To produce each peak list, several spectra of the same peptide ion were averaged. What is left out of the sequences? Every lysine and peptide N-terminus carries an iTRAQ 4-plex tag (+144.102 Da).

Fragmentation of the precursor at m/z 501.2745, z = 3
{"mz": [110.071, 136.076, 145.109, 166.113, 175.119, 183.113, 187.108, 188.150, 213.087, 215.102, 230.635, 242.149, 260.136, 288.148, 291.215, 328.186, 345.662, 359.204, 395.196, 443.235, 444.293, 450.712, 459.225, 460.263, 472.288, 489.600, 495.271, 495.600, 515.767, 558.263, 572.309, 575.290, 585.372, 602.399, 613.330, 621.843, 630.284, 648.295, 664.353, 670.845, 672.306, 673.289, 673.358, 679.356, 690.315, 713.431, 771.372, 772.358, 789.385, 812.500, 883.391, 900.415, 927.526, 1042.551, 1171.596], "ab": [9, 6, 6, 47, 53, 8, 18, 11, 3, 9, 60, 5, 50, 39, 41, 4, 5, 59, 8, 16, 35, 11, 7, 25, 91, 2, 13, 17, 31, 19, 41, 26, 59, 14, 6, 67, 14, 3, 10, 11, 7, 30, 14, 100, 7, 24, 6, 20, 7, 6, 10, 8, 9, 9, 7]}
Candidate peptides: {"DVLLQVDDERR": 0.99}
PTMs: only the fixed ones
Elemental formula: C60[13C]3H108N19[15N]O22
Calculated monoisotopic mass: 1500.8018 Da
Intensity explained: 79%
Cleavages seen: 10 of 10
Residues the ladder does not order: none
Peak identities: 472.288 = b3; 621.843 = y10++; 230.635 = y3++; 359.204 = b2; 585.372 = b4; 175.119 = y1; 260.136 = b1; 166.113 = y2++; 572.309 = y9++; 288.148 = y4++; 444.293 = a3; 515.767 = y8++; 673.289 = y5-NH3; 575.290 = y4; 460.263 = y3; 713.431 = b5; 772.358 = y6-NH3; 558.263 = y4-NH3; 187.108 = int. VD-CO; 495.600 = prec-NH3+++; 443.235 = y3-NH3; 495.271 = prec-H2O+++; 450.712 = y7-NH3++; 664.353 = b10++; 1042.551 = b8; 215.102 = int. VD; 927.526 = b7; 395.196 = y6++; 900.415 = y7-NH3; 690.315 = y5; 1171.596 = b9; 672.306 = y5-H2O; 789.385 = y6; 459.225 = y7++; 145.109 = intact tag; 613.330 = y10-NH3++; 771.372 = y6-H2O; 812.500 = b6; 242.149 = int. LQ; 345.662 = y5++

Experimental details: The sample derives from Plasmodium falciparum. MS2 fragmentation method: HCD.